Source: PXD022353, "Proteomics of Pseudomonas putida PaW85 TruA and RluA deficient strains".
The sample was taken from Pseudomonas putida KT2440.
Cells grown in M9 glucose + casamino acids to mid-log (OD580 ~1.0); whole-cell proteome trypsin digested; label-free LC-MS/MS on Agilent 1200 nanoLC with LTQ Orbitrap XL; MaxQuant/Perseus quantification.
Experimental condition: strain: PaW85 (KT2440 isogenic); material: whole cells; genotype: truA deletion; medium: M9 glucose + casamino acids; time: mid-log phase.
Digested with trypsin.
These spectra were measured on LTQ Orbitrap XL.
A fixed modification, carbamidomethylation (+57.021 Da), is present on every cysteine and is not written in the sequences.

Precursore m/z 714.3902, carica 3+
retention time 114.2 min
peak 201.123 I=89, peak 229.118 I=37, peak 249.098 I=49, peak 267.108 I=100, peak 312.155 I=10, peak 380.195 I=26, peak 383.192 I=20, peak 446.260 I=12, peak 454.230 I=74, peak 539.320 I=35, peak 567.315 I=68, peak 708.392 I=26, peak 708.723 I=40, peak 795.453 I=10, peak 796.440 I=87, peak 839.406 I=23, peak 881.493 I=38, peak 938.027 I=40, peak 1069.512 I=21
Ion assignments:
m/z 795.453: y7
m/z 796.440: y14²⁺
m/z 881.493: y16²⁺ +GL
m/z 938.027: y17²⁺ +L
m/z 267.108: b2 +EH
m/z 380.195: b3 +L
m/z 249.098: b2-H2O
m/z 708.392: prec-H2O³⁺
m/z 708.723: prec-NH3³⁺
Hits:
#1 EHLGLPNKDDVKTGIITYK (0.60)
Neutral mass: 2140.149 Da